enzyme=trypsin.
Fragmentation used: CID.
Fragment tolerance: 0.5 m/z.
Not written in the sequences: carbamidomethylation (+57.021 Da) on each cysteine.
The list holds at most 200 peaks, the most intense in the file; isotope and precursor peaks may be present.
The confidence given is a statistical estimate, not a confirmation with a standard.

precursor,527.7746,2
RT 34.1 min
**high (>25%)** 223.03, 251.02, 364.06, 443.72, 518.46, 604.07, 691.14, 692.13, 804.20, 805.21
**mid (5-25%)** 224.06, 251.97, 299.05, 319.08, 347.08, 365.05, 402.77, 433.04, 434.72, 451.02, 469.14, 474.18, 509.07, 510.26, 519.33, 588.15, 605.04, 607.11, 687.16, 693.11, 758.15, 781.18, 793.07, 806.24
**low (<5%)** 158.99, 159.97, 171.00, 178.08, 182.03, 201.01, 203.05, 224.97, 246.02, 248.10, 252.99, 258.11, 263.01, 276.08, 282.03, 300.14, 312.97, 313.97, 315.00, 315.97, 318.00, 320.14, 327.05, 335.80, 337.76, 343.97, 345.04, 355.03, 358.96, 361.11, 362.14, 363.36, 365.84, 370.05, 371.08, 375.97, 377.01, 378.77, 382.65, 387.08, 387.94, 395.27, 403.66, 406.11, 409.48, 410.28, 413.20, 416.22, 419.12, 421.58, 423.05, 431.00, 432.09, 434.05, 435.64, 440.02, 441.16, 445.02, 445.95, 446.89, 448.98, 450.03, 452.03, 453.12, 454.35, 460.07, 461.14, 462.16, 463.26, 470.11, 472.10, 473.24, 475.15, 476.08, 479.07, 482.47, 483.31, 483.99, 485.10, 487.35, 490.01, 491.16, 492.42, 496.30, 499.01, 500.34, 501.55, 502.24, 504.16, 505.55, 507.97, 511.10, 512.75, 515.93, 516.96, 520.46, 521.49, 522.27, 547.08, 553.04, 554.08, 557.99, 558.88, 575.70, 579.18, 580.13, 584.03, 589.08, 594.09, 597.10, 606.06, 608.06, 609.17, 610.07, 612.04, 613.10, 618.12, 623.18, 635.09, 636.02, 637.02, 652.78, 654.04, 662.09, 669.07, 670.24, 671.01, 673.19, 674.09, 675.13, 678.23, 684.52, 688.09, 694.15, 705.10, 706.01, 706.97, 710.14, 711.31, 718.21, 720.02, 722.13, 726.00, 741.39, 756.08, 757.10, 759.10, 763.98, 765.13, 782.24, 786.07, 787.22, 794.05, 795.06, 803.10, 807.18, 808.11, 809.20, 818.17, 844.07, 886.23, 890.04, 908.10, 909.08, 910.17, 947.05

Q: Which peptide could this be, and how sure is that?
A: SYISGDALTK [very strong]

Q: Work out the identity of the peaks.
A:
  223.03 a2
  248.10 y2
  251.02 b2
  361.11 y3
  364.06 b3
  365.05 b3 isotope
  402.77 y8++
  423.05 a4
  432.09 y4
  433.04 b4-H2O
  434.05 b4-H2O isotope
  451.02 b4
  452.03 b4 isotope
  490.01 b5-H2O
  507.97 b5
  518.46 parent-H2O++
  547.08 y5
  604.07 y6
  691.14 y7
  692.13 y7 isotope
  804.20 y8
  805.21 y8 isotope